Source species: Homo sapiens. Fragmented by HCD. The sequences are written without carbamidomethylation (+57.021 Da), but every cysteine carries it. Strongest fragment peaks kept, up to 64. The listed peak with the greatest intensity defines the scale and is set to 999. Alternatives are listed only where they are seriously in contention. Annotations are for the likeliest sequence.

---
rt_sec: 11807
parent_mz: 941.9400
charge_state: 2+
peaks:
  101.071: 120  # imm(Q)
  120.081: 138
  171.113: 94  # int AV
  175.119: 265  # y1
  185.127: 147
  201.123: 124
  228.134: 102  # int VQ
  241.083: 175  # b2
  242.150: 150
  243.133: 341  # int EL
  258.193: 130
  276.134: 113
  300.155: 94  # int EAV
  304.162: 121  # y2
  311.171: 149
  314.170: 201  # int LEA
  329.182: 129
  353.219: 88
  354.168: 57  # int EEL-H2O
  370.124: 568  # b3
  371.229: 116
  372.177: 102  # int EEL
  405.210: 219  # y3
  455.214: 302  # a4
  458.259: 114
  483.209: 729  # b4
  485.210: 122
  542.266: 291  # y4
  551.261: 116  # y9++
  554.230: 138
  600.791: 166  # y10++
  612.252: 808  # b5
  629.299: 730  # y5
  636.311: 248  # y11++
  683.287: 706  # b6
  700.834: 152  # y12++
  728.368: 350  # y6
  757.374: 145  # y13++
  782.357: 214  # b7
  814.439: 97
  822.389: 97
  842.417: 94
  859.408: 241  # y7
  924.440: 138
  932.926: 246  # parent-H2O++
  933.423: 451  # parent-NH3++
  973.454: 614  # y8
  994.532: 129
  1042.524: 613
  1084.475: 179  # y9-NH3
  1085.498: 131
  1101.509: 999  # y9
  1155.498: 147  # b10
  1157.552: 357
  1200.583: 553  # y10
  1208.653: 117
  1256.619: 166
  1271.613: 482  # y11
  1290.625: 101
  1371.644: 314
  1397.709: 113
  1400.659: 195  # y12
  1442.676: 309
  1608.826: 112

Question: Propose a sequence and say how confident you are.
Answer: {"[Gln->pyro-Glu]-QEELEAVQNMVSHTER": "90%"}

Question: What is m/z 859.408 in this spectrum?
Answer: Peak at m/z 859.408, assigned y7: the last 7 residues (MVSHTER), charge 1+.

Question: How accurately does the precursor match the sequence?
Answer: The mass error is +6.8 ppm, as the calculated m/z is 941.9336.

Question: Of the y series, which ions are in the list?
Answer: y1, y2, y3, y4, y5, y6, y7, y8, y9, y10, y11, y12 and y13.